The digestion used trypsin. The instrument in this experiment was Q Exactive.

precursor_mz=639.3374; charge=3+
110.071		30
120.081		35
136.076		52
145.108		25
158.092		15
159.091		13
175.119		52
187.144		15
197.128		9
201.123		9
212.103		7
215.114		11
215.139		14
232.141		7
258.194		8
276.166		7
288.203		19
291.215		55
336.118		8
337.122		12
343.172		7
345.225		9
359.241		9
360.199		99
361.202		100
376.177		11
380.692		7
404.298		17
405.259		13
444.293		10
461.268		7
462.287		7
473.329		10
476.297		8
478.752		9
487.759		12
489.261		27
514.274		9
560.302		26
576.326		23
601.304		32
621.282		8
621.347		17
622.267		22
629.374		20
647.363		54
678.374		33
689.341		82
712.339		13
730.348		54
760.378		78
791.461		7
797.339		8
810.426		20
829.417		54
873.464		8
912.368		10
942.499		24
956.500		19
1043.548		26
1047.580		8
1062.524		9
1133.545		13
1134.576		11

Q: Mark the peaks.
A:
* 175.119 = y1
* 276.166 = y2
* 514.274 = y4
* 601.304 = y5
* 730.348 = y6
* 829.417 = y7
* 942.499 = y8
* 1043.548 = y9
* 376.177 = b2
* 489.261 = b3
* 560.302 = b4
* 689.341 = b5
* 760.378 = b6
* 873.464 = b7
* 158.092 = y1-NH3
* 712.339 = y6-H2O
* 956.500 = b8-H2O
* 461.268 = a3
* 110.071 = imm(H)
* 145.108 = cleaved tag

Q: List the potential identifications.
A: (itraq4)-AC(cam)LAEAITLVESTHTR
How sure: secure

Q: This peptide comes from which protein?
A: Methylmalonic aciduria type A homolog, mitochondrial (Mmaa, Q8C7H1), residues 96 to 111.